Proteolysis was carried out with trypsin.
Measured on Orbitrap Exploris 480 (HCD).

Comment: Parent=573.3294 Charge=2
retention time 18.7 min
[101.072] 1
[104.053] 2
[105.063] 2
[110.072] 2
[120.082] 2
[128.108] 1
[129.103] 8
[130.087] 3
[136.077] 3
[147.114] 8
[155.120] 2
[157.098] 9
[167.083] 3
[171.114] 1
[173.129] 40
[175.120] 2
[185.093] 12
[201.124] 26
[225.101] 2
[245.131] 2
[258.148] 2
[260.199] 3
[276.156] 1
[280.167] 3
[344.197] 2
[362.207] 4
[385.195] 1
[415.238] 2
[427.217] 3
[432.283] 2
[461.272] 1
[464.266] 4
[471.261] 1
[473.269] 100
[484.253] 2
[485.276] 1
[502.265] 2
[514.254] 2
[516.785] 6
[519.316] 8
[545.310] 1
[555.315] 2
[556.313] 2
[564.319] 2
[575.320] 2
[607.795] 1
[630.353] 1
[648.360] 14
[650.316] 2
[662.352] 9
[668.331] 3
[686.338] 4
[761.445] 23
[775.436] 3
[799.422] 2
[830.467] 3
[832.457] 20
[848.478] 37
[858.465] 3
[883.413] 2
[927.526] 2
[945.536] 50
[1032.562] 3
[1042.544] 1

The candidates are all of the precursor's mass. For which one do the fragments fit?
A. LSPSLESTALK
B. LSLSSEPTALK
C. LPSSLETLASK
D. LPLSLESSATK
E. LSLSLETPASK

A
Matched fragment ions of the b and y series: 12 for A, 9 for B, 7 for C, 3 for D and 7 for E.

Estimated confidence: 99%
Peaks accounted for: y1-H2O at 129.103 | y1-NH3 at 130.087 | y1 at 147.114 | SP-CO internal at 157.098 | SP-H2O internal at 167.083 | a2 at 173.129 | SP internal at 185.093 | b2 at 201.124 | y2 at 260.199 | b3-H2O at 280.167 | y4 at 432.283 | y9-H2O^2+ at 464.266 | y9^2+ at 473.269 | PSLES internal at 514.254 | y10^2+ at 516.785 | y5 at 519.316 | parent-H2O^2+ at 564.319 | y6-H2O at 630.353 | y6 at 648.360 | y7 at 761.445 | y8-H2O at 830.467 | y8 at 848.478 | y9-H2O at 927.526 | y9 at 945.536 | y10 at 1032.562
Probably co-isolated: TVLGLSNVSQK (2+), giving y3 at 362.207 | y4 at 461.272 | y5 at 575.320 | y6 at 662.352 | y7 at 775.436 | y8 at 832.457